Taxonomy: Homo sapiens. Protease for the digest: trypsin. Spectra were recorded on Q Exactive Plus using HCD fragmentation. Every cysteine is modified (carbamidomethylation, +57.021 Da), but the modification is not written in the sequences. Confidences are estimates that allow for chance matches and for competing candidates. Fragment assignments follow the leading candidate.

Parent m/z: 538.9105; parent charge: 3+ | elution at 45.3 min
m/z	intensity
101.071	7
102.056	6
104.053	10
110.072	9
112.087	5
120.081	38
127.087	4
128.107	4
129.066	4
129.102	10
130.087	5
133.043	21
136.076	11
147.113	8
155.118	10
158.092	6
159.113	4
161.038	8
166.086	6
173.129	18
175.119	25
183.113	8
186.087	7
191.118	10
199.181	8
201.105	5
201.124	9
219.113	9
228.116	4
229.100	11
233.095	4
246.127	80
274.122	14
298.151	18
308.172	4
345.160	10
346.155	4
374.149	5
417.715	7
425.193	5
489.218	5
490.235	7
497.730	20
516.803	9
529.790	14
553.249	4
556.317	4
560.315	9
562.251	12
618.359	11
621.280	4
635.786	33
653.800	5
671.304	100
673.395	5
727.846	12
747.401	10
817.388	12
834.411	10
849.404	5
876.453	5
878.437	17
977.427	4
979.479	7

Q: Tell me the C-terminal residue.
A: R, arginine.

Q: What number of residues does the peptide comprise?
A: A total of 12 residues.

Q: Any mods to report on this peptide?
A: No.

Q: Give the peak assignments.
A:
  175.119 y1+
  417.715 y6++
  497.730 y7++
  562.251 y8++
  635.786 y9++
  671.304 y10++
  727.846 y11++
  274.122 b2+
  345.160 b3+
  158.092 y1-NH3+
  817.388 y6-NH3+
  977.427 y7-NH3+
  489.218 y7-NH3++
  553.249 y8-H2O++
  133.043 a1+
  246.127 a2+
  191.118 internal-AF-CO
  219.113 internal-AF
  102.056 E immonium
  112.087 R-NH3 immonium
  120.081 F immonium
  136.076 Y immonium

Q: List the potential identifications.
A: CLAFECPENYRR (confidence 99%)

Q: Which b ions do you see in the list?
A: b2 and b3.

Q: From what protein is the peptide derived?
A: Fibulin-1 (FBLN1, P23142), residues 551 to 562.

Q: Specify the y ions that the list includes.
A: y1, y6, y7, y8, y9, y10 and y11.

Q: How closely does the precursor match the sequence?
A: We calculate m/z 538.9099, so the error is +1.1 ppm.